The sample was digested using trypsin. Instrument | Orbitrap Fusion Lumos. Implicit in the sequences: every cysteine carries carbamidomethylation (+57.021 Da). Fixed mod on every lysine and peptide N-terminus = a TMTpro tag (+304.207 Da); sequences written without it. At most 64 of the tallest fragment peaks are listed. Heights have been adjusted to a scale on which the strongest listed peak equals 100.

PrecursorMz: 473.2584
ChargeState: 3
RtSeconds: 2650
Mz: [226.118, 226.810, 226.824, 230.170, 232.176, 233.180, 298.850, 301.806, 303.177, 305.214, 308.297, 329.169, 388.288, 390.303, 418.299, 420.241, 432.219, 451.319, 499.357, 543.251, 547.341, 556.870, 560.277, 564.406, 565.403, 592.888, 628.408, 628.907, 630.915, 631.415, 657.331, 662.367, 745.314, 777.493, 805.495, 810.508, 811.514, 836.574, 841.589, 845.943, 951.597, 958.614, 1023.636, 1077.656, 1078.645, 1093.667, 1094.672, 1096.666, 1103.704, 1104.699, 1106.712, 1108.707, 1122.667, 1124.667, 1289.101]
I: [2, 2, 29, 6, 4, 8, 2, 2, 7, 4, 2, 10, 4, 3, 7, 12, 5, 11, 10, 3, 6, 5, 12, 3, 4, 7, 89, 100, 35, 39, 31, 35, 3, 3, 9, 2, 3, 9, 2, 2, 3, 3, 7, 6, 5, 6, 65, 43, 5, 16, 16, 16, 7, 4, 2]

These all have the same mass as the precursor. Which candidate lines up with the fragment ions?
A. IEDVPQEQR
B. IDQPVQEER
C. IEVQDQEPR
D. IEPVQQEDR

Answer A: IEDVPQEQR. Compare the matched b and y ions: 8 for A, 1 for B, 2 for C and 2 for D.

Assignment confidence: almost certain, 99%
Peak labels: 303.177: y2+, 305.214: cleaved tag, 329.169: y5++, 390.303: a1+, 418.299: b1+, 432.219: y3+, 543.251: y4-NH3+, 547.341: b2+, 560.277: y4+, 657.331: y5+, 662.367: b3+